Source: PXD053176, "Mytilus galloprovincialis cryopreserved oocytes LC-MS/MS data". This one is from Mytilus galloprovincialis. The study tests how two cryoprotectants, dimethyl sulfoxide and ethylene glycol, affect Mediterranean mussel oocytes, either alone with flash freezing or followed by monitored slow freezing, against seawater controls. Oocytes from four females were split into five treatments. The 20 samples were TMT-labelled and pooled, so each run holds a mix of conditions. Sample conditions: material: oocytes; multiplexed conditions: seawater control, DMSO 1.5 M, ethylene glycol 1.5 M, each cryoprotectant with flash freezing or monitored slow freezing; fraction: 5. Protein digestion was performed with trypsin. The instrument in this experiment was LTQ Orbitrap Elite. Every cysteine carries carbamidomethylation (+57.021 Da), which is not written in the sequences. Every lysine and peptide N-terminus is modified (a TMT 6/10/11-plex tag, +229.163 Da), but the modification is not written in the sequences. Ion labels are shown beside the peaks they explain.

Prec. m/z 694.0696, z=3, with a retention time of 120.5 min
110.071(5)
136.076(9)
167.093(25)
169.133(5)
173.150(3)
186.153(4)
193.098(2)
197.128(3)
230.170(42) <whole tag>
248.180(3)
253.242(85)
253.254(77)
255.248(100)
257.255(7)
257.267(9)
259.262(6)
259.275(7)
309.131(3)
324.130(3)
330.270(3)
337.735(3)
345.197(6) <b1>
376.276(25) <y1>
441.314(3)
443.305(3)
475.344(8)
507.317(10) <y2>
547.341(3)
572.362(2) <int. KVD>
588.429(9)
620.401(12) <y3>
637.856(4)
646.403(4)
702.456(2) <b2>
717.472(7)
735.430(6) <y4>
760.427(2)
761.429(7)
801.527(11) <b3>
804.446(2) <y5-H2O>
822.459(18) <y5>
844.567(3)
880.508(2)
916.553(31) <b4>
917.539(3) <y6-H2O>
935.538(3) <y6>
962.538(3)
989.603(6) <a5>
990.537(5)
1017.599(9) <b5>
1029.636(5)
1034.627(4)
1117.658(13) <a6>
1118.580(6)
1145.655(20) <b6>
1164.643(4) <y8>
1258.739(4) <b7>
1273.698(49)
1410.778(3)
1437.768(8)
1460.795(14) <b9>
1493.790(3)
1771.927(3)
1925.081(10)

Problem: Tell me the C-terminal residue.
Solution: Lysine (K).

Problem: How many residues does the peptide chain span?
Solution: Number of residues: 12.

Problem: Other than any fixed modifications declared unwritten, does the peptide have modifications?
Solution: Negative.

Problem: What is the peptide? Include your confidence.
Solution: DKVDTQISDLMK
Confidence: near certain, 99%

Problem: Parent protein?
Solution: Tetraspanin (MGAL_10B055088, A0A8B6C4U4), residues 108 to 119.

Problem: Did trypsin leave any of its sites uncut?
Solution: Cleavage did not occur after K2; the total is 1.

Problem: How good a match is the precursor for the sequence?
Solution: The error is +0.7 ppm, given a calculated m/z of 694.0691.